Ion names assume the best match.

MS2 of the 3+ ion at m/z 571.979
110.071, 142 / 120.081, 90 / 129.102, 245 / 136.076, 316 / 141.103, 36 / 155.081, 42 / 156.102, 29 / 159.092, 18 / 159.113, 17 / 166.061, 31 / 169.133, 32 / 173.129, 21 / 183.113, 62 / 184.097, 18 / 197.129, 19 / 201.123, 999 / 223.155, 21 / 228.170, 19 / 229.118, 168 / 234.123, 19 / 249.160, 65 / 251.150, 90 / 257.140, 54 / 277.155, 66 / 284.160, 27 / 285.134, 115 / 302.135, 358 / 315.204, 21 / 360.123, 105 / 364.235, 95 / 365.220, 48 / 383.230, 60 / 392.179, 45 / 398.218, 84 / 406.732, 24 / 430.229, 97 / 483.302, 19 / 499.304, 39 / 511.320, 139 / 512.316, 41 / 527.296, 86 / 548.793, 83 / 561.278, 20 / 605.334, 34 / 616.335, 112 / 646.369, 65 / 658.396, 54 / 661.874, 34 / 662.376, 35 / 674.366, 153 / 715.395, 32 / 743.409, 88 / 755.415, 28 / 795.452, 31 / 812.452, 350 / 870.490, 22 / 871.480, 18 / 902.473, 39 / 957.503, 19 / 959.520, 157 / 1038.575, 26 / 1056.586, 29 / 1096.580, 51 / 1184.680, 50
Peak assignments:
- 110.071: Imm-H
- 120.081: Imm-F
- 136.076: Imm-Y
- 155.081: internal-PG
- 169.133: internal-PV-28
- 197.129: internal-PV
- 201.123: a2
- 223.155: internal-IH-28
- 228.170: internal-VK
- 229.118: b2
- 249.160: internal-LY-28
- 251.150: internal-IH
- 257.140: internal-HF-28
- 277.155: internal-LY
- 284.160: internal-PVS
- 285.134: internal-HF
- 302.135: y3
- 315.204: internal-SVK
- 364.235: internal-LIH
- 383.230: internal-PVSV
- 392.179: b3
- 398.218: y8-17^2+
- 406.732: y8^2+
- 430.229: y4
- 511.320: internal-PVSVK
- 527.296: internal-YLIH
- 548.793: y10^2+
- 605.334: y11^2+
- 616.335: y6
- 661.874: y12^2+
- 662.376: y12^2+ isotope
- 715.395: y7
- 743.409: y13^2+
- 755.415: b6
- 812.452: y8
- 902.473: b7
- 959.520: y9
- 1096.580: y10
Call: DLYLIHFPVSVKPGE
Posterior probability: 99%
Chemical formula: C82H124N18O22
Bond coverage: 10 of 14
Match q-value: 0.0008

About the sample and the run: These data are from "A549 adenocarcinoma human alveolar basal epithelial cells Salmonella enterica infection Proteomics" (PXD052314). Species listed for the study: Escherichia coli and Homo sapiens. Conditions of this sample: strain: A549; material: cells. These peptides were analyzed without prior protease digestion. The fragmentation method was HCD, and the measurements were made on Orbitrap Exploris 480.